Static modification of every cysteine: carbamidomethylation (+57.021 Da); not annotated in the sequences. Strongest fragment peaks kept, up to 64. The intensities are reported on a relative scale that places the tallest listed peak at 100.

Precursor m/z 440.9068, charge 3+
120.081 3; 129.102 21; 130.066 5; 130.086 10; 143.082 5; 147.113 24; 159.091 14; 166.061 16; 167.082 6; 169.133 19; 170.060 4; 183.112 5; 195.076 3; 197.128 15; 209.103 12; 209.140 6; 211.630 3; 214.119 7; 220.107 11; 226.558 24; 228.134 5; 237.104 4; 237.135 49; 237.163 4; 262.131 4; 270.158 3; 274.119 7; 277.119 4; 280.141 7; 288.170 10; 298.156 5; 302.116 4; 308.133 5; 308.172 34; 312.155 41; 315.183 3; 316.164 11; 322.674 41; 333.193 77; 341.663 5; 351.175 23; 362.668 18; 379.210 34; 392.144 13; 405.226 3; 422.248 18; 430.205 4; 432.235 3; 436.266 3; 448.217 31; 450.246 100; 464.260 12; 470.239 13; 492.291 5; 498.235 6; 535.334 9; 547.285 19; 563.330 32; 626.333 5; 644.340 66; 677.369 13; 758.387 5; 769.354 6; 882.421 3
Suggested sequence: VHAAALNPVDWK 99%
Formula: C61H93N17O16; Theoretical neutral mass: 1319.6986 Da; Precursor error: -0.0 ppm; Backbone bonds with an ion: 10 of 11; From protein: Enoyl reductase (ER) domain-containing protein (FOMPIDRAFT_1023738, S8FFX6); Order not fixed by the main ion series: V1-H2
Explained peaks:
450.246,b5
333.193,y2
644.340,y5
237.135,b2
312.155,PVD internal
322.674,y5 2+
308.172,b3
379.210,b4
563.330,b6
448.217,y3
147.113,y1
351.175,HAAA internal
129.102,y1-H2O
169.133,PV-CO internal
547.285,y4
422.248,a5
197.128,PV internal
159.091,Imm-W
677.369,b7
209.103,HA internal
316.164,y2-NH3
130.086,y1-NH3
535.334,a6
280.141,HAA internal
214.119,AAA internal
274.119,DW-CO internal
209.140,a2
498.235,PVDW internal
143.082,AA internal
758.387,y6
626.333,y5-H2O
228.134,LN internal
302.116,DW internal
430.205,y3-H2O
432.235,b5-H2O
315.183,y2-H2O

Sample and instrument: Species of origin: Fomitopsis pinicola. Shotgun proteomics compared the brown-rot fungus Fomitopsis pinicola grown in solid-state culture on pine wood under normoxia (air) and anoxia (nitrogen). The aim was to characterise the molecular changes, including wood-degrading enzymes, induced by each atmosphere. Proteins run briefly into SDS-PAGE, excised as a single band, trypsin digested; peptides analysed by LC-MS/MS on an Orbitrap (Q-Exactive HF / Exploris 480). Protease: trypsin. What were the spectra measured on? Orbitrap Exploris 480.